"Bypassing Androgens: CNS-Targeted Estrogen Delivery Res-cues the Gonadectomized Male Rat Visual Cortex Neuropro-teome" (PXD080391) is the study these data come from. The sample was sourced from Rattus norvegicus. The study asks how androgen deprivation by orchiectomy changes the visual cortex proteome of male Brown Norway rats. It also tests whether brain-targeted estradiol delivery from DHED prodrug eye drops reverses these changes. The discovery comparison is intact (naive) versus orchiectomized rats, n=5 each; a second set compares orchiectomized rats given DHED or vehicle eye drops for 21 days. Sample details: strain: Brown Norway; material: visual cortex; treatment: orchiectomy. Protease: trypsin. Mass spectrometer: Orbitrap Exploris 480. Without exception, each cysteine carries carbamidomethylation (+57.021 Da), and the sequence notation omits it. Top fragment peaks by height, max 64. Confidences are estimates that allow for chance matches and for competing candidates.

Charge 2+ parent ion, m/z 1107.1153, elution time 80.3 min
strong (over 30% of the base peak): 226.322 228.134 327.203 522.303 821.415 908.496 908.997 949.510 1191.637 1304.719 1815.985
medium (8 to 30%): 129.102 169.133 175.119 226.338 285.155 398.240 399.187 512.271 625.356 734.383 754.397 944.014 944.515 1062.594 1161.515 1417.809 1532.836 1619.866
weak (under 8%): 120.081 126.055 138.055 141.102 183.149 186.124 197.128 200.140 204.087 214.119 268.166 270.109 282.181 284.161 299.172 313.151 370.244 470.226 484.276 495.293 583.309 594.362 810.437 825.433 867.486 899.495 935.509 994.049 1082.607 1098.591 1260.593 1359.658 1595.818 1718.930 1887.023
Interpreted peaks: 175.119 = y1, 522.303 = y4, 734.383 = y6, 821.415 = y7, 949.510 = y8, 1062.594 = y9, 1191.637 = y10, 1304.719 = y11, 1417.809 = y12, 1532.836 = y13, 1619.866 = y14, 810.437 = y14(2+), 1718.930 = y15, 1815.985 = y16, 908.496 = y16(2+), 1887.023 = y17, 944.014 = y17(2+), 228.134 = b2, 327.203 = b3, 398.240 = b4, 495.293 = b5, 594.362 = b6, 899.495 = y16-H2O(2+), 935.509 = y17-NH3(2+), 200.140 = a2, 370.244 = a4, 1098.591 = precursor-NH3(2+), 169.133 = internal PV-CO, 186.124 = internal NV-CO, 197.128 = internal PV, 214.119 = internal NV, 268.166 = internal VAP, 284.161 = internal PVS, 285.155 = internal NVA, 399.187 = internal PVSD, 512.271 = internal PVSDI, 625.356 = internal PVSDII, 120.081 = imm F, 908.997 = y16(2+) isotope, 944.515 = y17(2+) isotope
Best hit: LNVAPVSDIIEIKSPDTFVR
Confidence in the match: very strong, 99%
Runners-up: -
Mods: none
Intensity explained: 82%
Bonds covered: 15 of 19
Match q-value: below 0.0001
Taxon: Rattus norvegicus
Observed mass: 2212.216 Da